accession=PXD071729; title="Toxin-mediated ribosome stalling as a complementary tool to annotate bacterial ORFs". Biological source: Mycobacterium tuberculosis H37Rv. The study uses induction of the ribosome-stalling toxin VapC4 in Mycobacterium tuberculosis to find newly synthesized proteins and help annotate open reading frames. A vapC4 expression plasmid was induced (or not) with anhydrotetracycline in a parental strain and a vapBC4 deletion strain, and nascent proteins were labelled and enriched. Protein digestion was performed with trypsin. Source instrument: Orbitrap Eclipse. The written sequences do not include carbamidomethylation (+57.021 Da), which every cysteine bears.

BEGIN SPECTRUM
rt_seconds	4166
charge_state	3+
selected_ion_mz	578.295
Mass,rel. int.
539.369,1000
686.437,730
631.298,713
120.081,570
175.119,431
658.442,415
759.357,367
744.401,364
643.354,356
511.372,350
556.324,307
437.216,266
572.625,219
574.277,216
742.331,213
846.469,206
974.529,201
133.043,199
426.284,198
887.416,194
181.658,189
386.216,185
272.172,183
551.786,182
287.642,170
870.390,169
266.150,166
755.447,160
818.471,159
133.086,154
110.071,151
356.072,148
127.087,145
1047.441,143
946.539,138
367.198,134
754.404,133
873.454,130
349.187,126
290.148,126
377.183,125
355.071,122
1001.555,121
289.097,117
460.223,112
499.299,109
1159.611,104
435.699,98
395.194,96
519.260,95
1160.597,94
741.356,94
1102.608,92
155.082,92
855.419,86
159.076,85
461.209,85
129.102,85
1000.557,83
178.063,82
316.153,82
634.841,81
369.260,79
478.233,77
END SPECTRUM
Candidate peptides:
- RLVGLFCQQGHFDR - confident, 99%
Modified residues: only the fixed ones
Formula: C76H117N25O20S
Calculated monoisotopic mass: 1731.8627 Da
Explained intensity: 63%
Backbone bonds with an ion: 11 of 13
Species: Mycobacterium tuberculosis
Measured neutral mass: 1731.863 Da
Residues the ladder does not order: R1-V3
Peak annotations: {"y1 +R": 175.119, "y2 +D": 290.148, "y3 +F": 437.216, "y4 +H": 574.277, "y4^2": 287.642, "y5 +G": 631.298, "y5^2": 316.153, "y6 +Q": 759.357, "y7 +Q": 887.416, "y8 +C": 1047.441, "b3 +RLV": 369.260, "b4 +G": 426.284, "b5 +L": 539.369, "b6 +F": 686.437, "b7 +C": 846.469, "b8 +Q": 974.529, "b10 +QG": 1159.611, "y6-17": 742.331, "y7-17": 870.390, "y7-17^2": 435.699, "b2-17^2": 127.087, "a5": 511.372, "a6": 658.442, "a7": 818.471, "a8": 946.539, "p-17^3": 572.625, "int(CQ)": 289.097, "imm H": 110.071, "imm F": 120.081, "imm C(cam)": 133.043}